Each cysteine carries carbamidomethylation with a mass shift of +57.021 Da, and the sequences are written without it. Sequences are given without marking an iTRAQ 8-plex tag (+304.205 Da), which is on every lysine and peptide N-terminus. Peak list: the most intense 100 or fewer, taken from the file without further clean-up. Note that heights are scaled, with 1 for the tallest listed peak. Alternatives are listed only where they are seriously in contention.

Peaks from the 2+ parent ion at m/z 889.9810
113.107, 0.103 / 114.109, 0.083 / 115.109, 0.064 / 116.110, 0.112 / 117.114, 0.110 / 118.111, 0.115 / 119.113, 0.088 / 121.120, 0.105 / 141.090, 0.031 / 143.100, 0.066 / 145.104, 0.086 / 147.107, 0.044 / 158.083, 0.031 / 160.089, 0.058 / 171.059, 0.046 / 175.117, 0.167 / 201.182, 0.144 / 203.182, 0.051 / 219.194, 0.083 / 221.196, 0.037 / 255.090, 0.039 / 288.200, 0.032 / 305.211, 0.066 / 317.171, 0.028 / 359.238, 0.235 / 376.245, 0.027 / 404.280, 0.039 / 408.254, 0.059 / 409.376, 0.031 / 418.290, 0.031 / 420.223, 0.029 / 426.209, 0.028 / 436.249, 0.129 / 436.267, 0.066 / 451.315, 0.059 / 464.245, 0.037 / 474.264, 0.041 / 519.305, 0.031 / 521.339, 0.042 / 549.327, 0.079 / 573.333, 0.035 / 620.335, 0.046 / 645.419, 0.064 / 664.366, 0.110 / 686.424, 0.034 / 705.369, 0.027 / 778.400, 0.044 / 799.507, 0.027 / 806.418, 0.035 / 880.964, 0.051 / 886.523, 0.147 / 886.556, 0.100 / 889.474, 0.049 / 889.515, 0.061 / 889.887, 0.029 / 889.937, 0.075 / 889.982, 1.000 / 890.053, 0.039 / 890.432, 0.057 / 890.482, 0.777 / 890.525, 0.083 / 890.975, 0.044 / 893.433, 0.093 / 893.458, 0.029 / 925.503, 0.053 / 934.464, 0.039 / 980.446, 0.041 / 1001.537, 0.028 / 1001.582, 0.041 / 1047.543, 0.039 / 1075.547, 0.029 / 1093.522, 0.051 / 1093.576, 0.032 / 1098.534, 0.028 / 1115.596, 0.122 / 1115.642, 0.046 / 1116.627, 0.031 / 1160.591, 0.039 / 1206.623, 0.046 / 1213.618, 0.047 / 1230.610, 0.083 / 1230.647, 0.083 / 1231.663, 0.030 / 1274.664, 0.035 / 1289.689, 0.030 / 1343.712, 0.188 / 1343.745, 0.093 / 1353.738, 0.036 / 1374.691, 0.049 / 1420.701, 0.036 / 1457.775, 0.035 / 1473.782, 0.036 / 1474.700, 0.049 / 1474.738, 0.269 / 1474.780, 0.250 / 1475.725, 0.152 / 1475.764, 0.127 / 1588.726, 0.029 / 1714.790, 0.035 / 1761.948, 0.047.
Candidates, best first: {"MLDNDSILVDAIR": "confident, 99%"}
Mods: only the fixed ones | Mass error: -4.3 ppm | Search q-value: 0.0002 | Order taken from the database: none
Peak labels: reporter = 113.107, reporter = 114.109, reporter = 115.109, reporter = 116.110, reporter = 117.114, reporter = 118.111, reporter = 119.113, reporter = 121.120, y1 = 175.117, y2 = 288.200, intact tag = 305.211, y3 = 359.238, a1 = 408.254, b1 = 436.249, y4 = 474.264, a2 = 521.339, b2 = 549.327, y5 = 573.333, b3 = 664.366, y6 = 686.424, b4 = 778.400, y7 = 799.507, precursor-H2O++ = 880.964, y8 = 886.523, precursor++ = 889.982, precursor++ 13C = 890.482, b5 = 893.433, b6 = 980.446, y9 = 1001.582, b7-H2O = 1075.547, y10 = 1115.596, b8 = 1206.623, y11-NH3 = 1213.618, y11 = 1230.647, y12 = 1343.712, b10 = 1420.701, b11-H2O = 1473.782, b11-NH3 = 1474.738

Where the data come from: The sample analysed here came from Mus musculus. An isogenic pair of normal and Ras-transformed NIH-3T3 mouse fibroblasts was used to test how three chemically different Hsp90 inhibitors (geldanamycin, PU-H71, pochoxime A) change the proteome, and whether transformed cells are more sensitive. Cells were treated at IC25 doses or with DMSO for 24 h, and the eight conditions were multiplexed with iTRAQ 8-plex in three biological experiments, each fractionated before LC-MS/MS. Recorded for this sample: material: cultured fibroblast cells; time: 24 h treatment; medium: DMEM with 10% fetal bovine serum; mixed in run: normal NIH-3T3 and Ras-transformed NIH-3T3 cells treated with vehicle (DMSO), geldanamycin, PU-H71 or pochoxime A. Proteins were cut into peptides with trypsin. Measured on TripleTOF 5600.